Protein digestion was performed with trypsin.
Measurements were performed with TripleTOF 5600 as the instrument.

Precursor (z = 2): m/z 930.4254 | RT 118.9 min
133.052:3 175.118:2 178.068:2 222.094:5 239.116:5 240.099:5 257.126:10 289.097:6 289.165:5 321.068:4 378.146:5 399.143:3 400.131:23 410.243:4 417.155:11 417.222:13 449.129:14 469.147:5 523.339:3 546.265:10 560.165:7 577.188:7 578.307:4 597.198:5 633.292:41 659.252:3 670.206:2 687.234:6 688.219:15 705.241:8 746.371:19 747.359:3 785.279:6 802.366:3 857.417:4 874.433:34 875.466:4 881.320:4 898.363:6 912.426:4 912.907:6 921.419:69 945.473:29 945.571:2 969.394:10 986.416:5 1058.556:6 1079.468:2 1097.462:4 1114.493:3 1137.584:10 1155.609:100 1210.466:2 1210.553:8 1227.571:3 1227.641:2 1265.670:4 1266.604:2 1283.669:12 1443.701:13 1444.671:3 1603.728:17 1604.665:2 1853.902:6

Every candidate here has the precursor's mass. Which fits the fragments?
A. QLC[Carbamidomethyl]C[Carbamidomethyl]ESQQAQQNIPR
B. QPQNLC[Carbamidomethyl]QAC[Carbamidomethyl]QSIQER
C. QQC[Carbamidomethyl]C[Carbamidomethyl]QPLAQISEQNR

C (QQC[Carbamidomethyl]C[Carbamidomethyl]QPLAQISEQNR).

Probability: 0.99
Peak assignments: [(175.118, "y1"), (239.116, "b2-H2O"), (240.099, "b2-NH3"), (257.126, "b2"), (289.097, "internal QC[Carbamidomethyl]"), (289.165, "y2"), (321.068, "internal C[Carbamidomethyl]C[Carbamidomethyl]"), (399.143, "b3-H2O"), (400.131, "b3-NH3"), (417.155, "b3"), (417.222, "y3"), (449.129, "internal QC[Carbamidomethyl]C[Carbamidomethyl]"), (546.265, "y4"), (560.165, "b4-NH3"), (577.188, "b4"), (578.307, "y10++"), (633.292, "y5"), (687.234, "b5-H2O"), (688.219, "b5-NH3"), (705.241, "b5"), (746.371, "y6"), (785.279, "b6-NH3"), (802.366, "y13++"), (857.417, "y7-NH3"), (874.433, "y7"), (898.363, "b7-NH3"), (921.419, "p-H2O++"), (945.473, "y8"), (969.394, "b8-NH3"), (986.416, "b8"), (1058.556, "y9"), (1097.462, "b9-NH3"), (1137.584, "y10-H2O"), (1155.609, "y10"), (1227.571, "b10"), (1265.670, "y11-H2O"), (1283.669, "y11"), (1443.701, "y12"), (1603.728, "y13")]